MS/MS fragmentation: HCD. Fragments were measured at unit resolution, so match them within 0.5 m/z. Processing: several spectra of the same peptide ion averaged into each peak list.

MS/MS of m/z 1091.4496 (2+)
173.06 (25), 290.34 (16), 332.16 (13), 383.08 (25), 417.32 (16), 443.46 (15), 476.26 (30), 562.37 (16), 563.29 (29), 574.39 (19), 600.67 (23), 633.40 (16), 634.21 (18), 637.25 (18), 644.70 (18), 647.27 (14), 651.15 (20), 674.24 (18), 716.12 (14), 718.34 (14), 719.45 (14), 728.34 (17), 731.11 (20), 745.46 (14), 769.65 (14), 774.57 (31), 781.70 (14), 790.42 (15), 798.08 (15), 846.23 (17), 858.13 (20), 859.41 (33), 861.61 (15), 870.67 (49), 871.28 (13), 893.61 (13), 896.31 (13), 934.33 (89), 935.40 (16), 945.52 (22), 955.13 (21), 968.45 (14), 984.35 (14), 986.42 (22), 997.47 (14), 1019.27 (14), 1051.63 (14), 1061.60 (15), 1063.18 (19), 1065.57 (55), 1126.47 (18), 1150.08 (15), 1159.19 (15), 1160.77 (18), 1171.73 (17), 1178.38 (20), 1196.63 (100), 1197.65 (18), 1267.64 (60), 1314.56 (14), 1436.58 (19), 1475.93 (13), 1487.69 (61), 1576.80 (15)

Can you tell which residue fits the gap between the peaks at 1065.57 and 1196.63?
Gap of 131.06 observed, consistent with residue mass 131.04 for methionine (M).

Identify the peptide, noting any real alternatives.
TVMSEM[Oxidation]GYAMMGSGVASGEDR
Reliability: good
Lower-ranked matches: TVM[Oxidation]SEMGYAMMGSGVASGEDR (speculative)

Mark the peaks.
y12 1196.63
y10 934.33
y15 1487.69
y13 1267.64
y11 1065.57
y9-H2O 859.41
y4 476.26
y5 563.29
b9 986.42
y12+i 1197.65
y6 or y13^2 634.21
y10+i 935.40
y2 290.34
y8 790.42
b9-H2O 968.45
y14^2 716.12
b3 332.16